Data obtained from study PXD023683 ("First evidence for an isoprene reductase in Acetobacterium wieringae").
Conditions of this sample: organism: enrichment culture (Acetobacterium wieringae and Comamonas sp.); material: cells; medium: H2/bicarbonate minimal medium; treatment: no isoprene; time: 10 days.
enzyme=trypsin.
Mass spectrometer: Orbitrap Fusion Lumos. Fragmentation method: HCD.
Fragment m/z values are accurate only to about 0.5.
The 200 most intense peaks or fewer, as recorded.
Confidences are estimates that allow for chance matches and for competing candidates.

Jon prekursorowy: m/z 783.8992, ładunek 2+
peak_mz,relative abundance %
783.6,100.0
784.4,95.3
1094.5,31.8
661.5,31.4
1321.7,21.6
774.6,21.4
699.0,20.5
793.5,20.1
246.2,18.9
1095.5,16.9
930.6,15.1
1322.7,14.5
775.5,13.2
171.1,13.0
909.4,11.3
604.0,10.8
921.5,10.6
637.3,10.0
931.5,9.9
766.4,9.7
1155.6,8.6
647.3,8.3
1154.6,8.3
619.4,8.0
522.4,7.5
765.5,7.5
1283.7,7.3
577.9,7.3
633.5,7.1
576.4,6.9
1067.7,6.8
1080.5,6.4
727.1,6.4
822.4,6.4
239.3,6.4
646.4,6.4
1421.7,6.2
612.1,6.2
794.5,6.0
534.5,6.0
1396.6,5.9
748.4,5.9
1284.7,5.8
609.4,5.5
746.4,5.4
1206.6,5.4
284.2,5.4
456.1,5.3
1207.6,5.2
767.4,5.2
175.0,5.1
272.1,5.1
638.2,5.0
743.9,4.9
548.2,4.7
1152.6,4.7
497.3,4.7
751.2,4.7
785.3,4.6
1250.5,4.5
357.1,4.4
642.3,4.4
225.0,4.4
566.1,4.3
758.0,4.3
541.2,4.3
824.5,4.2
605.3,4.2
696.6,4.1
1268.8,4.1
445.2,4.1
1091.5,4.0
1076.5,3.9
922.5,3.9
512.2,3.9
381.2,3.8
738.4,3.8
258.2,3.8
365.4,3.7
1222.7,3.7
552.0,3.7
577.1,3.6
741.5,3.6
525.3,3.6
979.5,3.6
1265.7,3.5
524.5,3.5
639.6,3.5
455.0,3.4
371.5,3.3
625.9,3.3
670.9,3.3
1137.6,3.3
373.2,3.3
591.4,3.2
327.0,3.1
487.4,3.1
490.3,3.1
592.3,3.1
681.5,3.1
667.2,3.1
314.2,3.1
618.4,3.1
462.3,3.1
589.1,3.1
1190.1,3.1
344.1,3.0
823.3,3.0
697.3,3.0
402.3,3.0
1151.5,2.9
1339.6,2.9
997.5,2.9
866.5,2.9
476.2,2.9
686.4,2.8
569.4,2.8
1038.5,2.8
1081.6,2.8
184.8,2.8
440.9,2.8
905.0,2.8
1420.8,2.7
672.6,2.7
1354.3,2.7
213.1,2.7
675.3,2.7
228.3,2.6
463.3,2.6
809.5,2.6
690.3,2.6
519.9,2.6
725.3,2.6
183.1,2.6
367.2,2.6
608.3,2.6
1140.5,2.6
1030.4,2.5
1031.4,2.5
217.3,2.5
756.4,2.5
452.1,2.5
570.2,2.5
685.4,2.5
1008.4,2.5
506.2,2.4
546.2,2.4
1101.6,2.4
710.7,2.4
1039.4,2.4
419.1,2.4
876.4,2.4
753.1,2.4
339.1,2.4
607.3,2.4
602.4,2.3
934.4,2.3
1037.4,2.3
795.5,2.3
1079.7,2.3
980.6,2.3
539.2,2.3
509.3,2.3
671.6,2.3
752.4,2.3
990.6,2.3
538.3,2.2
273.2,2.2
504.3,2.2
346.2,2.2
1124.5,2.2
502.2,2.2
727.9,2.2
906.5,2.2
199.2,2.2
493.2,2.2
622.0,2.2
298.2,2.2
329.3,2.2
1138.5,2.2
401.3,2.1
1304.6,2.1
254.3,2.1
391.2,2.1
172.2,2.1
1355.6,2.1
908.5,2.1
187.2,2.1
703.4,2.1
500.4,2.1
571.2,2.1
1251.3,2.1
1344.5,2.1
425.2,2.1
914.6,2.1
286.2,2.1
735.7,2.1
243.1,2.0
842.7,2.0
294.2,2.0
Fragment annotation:
y2+ +VK: 246.2
y4+ +DD: 476.2
y6+ +GI: 646.4
y7+ +F: 793.5
y8+ +H: 930.6
y9++ +H: 534.5
y10+ +S: 1154.6
y10++: 577.9
y11+ +E: 1283.7
y12++ +L: 699.0
y13++ +V: 748.4
b2+ +AV: 171.1
b3+ +L: 284.2
b5+ +ES: 500.4
b6+ +H: 637.3
b8+ +HF: 921.5
b10+ +GI: 1091.5
b11+ +D: 1206.6
b11++: 604.0
b12+ +D: 1321.7
b12++: 661.5
b13+ +V: 1420.8
b6-H2O+: 619.4
b7-H2O+: 756.4
a6+: 609.4
precursor-H2O++: 774.6
b6+ iso1: 638.2
y7+ iso1: 794.5
b8+ iso1: 922.5
y8+ iso1: 931.5
b11+ iso1: 1207.6
y11+ iso1: 1284.7
b12+ iso1: 1322.7
Match: AVLESHHFGIDDVK - 99%
Elemental formula: C70H107N19O22; Explained intensity: 29%; Cleavages seen: 12 of 13; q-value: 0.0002; Stretches of unproven order: G9-I10